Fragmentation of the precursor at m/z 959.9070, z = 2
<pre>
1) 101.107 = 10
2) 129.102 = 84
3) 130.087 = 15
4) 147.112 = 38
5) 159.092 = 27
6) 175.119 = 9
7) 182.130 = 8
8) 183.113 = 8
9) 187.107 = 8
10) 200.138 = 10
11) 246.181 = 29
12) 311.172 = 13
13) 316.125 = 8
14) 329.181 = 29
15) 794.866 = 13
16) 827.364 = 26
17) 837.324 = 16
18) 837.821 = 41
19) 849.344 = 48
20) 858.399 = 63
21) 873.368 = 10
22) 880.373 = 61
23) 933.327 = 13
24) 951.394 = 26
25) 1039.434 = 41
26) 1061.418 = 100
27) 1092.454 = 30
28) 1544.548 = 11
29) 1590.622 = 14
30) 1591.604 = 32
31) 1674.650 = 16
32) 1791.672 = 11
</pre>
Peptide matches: {"KAEWEVDPDYC[Carbamidomethyl]EEVK plus a sodium ion in place of a proton (+21.982 Da), site not determined": "40%", "other": "60%"}
Observed mass: 1917.799 Da
Peaks accounted for: 147.112 y1+ +K; 246.181 y2+ +V; 827.364 y6+; 1061.418 y8+ +PD[Cation:Na]; 1590.622 y12+; 200.138 b2+ +KA; 329.181 b3+ +E; 858.399 b7+; 1092.454 b9+ +PD[Cation:Na]; 837.324 b13++; 129.102 y1-H2O+; 130.087 y1-NH3+; 182.130 b2-H2O+; 183.113 b2-NH3+; 311.172 b3-H2O+; 101.107 a1+; 951.394 precursor-NH3++; 159.092 imm(W)

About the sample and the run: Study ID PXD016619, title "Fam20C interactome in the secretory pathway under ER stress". Sample origin: Homo sapiens. Recorded for this sample: strain: HepG2; material: cells; genotype: FLAG-tagged Fam20C overexpression; extract: anti-FLAG immunoprecipitation, in-gel digest. The sample was digested using trypsin. How were the spectra acquired? On Q Exactive, using HCD.